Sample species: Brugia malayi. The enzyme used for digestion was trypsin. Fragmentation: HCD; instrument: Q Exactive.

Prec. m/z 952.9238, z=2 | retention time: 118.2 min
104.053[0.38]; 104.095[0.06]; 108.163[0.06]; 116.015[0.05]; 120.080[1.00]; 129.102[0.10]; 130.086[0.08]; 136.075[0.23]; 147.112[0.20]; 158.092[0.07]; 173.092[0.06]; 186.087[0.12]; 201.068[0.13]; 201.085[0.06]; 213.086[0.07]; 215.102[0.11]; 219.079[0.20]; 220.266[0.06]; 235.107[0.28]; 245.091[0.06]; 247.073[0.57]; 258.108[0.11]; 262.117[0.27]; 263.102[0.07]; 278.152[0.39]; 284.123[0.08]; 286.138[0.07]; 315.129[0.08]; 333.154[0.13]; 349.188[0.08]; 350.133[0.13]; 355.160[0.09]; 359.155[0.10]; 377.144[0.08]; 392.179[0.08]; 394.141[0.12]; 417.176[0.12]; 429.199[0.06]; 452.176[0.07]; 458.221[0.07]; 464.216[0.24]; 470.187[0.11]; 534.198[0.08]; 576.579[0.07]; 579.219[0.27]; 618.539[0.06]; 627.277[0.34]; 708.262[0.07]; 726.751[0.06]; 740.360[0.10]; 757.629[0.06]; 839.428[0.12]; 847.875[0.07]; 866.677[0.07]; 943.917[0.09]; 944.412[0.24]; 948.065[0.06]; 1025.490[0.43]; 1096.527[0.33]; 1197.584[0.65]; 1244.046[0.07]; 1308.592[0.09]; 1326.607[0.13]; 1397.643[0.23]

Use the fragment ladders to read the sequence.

Since the precursor at m/z 952.9238 has charge 2+, its neutral mass is 1903.833 Da.

We read the y series from the C-terminus, starting from water plus a proton (19.018):
y1 147.112: +128.094 = K
y2 278.152: +131.040 = M
y3 349.188: +71.036 = A
y4 464.216: +115.028 = D
y5 627.277: +163.061 = Y
y6 740.360: +113.083 = L/I
y7 839.428: +99.068 = V
y? 1025.490: +186.062 = a gap that fits W, or A + D, or E + G (order open)
y? 1096.527: +71.037 = A
y? 1197.584: +101.057 = T
From the end of the y ladder to the whole peptide (MH+): 707.26 = a gap of unknown composition

Beginning at a proton (1.007), read the b ions from the N-terminus:
b2 247.073: +246.066 = a gap that fits D + M (order open)
b3 394.141: +147.068 = F
b5 579.219: +185.078 = a gap that fits A + N, or G + Q (order open)
b6 708.262: +129.043 = E

Reading, N- to C-terminus: <gap 246.066>F<gap 185.078>ETA<gap 186.062>VLYDAMK (unresolved stretches are given as masses). Read L as L or I.

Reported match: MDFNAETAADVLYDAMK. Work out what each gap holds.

246.066: MD, 246.067 by calculation
185.078: NA, 185.080 by calculation
186.062: AD, 186.064 by calculation
Total: 1903.833 Da calculated, 1903.833 Da from the precursor.

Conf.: firm
Labelled peaks: 147.112 y1, 278.152 y2, 349.188 y3, 464.216 y4, 627.277 y5, 740.360 y6, 839.428 y7, 1025.490 y9, 1096.527 y10, 1197.584 y11, 1326.607 y12, 1397.643 y13, 247.073 b2, 394.141 b3, 579.219 b5, 708.262 b6, 129.102 y1-18, 130.086 y1-17, 219.079 a2, 943.917 precursor-18^2, 944.412 precursor-17^2, 158.092 internal NA-28, 173.092 internal TA, 186.087 internal NA, 201.085 internal AE, 215.102 internal DV, 235.107 internal DF-28, 258.108 internal AAD, 262.117 internal FN, 263.102 internal DF, 286.138 internal ADV, 315.129 internal NAE, 333.154 internal FNA, 350.133 internal YDA, 359.155 internal TAAD, 377.144 internal DFN, 392.179 internal LYD, 104.053 imm. M, 120.080 imm. F, 136.075 imm. Y